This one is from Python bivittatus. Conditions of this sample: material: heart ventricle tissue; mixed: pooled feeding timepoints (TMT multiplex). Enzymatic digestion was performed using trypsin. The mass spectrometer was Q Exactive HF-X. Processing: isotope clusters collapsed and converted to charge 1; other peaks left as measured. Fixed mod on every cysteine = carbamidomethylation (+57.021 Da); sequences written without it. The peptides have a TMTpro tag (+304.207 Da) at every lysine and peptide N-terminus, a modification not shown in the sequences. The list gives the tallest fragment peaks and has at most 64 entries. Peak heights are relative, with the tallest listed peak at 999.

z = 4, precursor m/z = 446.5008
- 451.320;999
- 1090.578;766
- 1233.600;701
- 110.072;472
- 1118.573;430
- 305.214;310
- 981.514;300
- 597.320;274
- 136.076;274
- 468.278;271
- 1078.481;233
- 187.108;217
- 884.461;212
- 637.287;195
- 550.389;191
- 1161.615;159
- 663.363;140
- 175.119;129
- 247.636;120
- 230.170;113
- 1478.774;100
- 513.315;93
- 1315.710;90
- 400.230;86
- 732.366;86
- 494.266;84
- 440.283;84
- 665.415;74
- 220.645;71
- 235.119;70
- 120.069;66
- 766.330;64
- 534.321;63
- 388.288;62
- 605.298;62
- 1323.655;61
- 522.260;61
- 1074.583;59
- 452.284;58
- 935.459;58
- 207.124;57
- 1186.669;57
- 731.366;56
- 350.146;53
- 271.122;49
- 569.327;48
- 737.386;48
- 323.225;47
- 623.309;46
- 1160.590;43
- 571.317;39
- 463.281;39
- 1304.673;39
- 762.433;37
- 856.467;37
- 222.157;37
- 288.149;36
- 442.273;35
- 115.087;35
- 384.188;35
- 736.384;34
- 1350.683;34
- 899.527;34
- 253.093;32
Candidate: YEMRPHDVK 99%
Mods: only the fixed ones; Bond coverage: 7 of 8; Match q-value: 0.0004; Taxon: Python bivittatus; Order not shown by the fragments: M3-R4
Fragment matches: 451.32 [y1]; 550.39 [y2]; 665.42 [y3]; 899.53 [y5]; 1186.67 [y7]; 1315.71 [y8]; 468.28 [b1]; 597.32 [b2]; 884.46 [b4]; 981.51 [b5]; 1118.57 [b6]; 1233.60 [b7]; 440.28 [a1]; 569.33 [a2]; 856.47 [a4]; 1090.58 [a6]; 207.12 [internal-PH-CO]; 235.12 [internal-PH]; 253.09 [internal-HD]; 288.15 [internal-MR]; 350.15 [internal-PHD]; 522.26 [internal-MRPH]; 110.07 [imm H]; 136.08 [imm Y]; 305.21 [tag ion]